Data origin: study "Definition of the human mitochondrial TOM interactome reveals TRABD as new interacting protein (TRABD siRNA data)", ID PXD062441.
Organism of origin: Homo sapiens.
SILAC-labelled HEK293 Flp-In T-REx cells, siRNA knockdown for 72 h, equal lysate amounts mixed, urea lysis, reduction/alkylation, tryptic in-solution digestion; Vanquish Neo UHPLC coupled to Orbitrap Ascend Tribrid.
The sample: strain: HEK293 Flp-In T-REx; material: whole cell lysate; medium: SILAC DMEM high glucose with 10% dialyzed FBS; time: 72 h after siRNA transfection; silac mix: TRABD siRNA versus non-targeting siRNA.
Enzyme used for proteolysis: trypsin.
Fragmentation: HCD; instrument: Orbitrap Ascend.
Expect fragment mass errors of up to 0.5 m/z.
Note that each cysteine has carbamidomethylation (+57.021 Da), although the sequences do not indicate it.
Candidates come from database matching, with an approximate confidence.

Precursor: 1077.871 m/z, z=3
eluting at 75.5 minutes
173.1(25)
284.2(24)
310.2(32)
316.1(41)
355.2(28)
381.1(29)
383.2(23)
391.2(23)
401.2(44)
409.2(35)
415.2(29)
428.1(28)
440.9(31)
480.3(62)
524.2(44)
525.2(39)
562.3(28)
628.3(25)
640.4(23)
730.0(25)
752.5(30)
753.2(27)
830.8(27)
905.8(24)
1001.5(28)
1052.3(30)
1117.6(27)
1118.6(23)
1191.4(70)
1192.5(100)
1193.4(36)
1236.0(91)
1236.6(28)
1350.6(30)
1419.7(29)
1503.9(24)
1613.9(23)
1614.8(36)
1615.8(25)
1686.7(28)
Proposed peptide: AFAGDIANQLATDAVQILGGNGFNTEYPVEK[Label:13C(6)15N(2)]
Certainty: 0.60
Could also be: something unlisted (0.40)
Measured neutral mass: 3230.591 Da
Assignments:
173.1(25) "?"
284.2(24) "y2"
310.2(32) "?"
316.1(41) "?"
355.2(28) "?"
381.1(29) "?"
383.2(23) "y3"
391.2(23) "?"
401.2(44) "?"
409.2(35) "?"
415.2(29) "?"
428.1(28) "?"
440.9(31) "?"
480.3(62) "y4"
524.2(44) "?"
525.2(39) "?"
562.3(28) "?"
628.3(25) "b7-H2O"
640.4(23) "?"
730.0(25) "b15^2"
752.5(30) "?"
753.2(27) "?"
830.8(27) "?"
905.8(24) "?"
1001.5(28) "b10"
1052.3(30) "?"
1117.6(27) "y9-NH3"
1118.6(23) "y9-NH3 M+1"
1191.4(70) "y10"
1192.5(100) "?"
1193.4(36) "?"
1236.0(91) "?"
1236.6(28) "y23^2"
1350.6(30) "?"
1419.7(29) "y13"
1503.9(24) "?"
1613.9(23) "?"
1614.8(36) "?"
1615.8(25) "?"
1686.7(28) "?"